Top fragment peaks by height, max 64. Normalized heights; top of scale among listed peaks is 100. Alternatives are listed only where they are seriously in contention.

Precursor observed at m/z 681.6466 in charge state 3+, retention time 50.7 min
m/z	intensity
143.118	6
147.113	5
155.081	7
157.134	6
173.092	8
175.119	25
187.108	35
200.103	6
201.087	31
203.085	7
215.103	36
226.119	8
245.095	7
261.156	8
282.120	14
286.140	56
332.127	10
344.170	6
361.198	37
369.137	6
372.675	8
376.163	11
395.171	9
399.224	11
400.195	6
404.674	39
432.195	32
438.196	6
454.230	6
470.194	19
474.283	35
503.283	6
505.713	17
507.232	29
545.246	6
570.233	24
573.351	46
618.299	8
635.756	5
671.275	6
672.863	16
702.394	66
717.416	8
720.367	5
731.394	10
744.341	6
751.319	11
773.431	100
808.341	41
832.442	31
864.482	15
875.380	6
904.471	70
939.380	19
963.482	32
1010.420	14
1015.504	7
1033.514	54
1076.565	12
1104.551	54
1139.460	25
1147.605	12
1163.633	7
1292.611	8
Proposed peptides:
* SGHPGAPM[Oxidation]GMAEMAEVLWR - very high
Formula: C87H135N25O26S3 | Calculated monoisotopic mass: 2041.9172 Da | Error: +0.4 ppm | Backbone bonds with an ion: 13 of 18 | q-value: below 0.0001 | Protein: Transketolase, chromosomal (cbbTC, P21725)
Fragment matches:
- internal PG, 155.081
- internal AE-CO, 173.092
- y1, 175.119
- internal AE, 201.087
- internal MA, 203.085
- internal PGA, 226.119
- internal PM[Oxidation], 245.095
- b3, 282.120
- internal MAE, 332.127
- y2-NH3, 344.170
- y2, 361.198
- b8++, 376.163
- b9++, 404.674
- b10++, 470.194
- y3, 474.283
- b11++, 505.713
- b6, 507.232
- b12++, 570.233
- y4, 573.351
- y10++, 618.299
- b13++, 635.756
- b14++, 671.275
- y5, 702.394
- b9-CH4SO, 744.341
- b8, 751.319
- y6, 773.431
- b9, 808.341
- b10-CH4SO, 875.380
- y7, 904.471
- b10, 939.380
- b11, 1010.420
- y8-H2O, 1015.504
- y8, 1033.514
- y9, 1104.551
- b12, 1139.460
- y11, 1292.611
Likely also present: DVALMTIDEINK, charge 2, m/z 681.35; its peaks: y1 147.113, b2 215.103, y2 261.156, b3 286.140, b4 399.224, y4 503.283, y6 731.394, y7 832.442, y8 963.482, y9 1076.565, y10 1147.605

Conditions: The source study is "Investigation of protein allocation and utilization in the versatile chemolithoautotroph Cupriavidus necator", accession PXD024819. The sample is from Cupriavidus necator H16. The sample: strain: H16 (DSM 428); genome: GCA_000009285.2; material: whole cells; setting: chemostat steady state; medium: minimal medium, ammonium limitation (fructose carbon source); dilution rate: 0.25 per hour. The enzyme used for digestion was trypsin. The mass spectrometer used was Q Exactive HF, with HCD as the fragmentation method.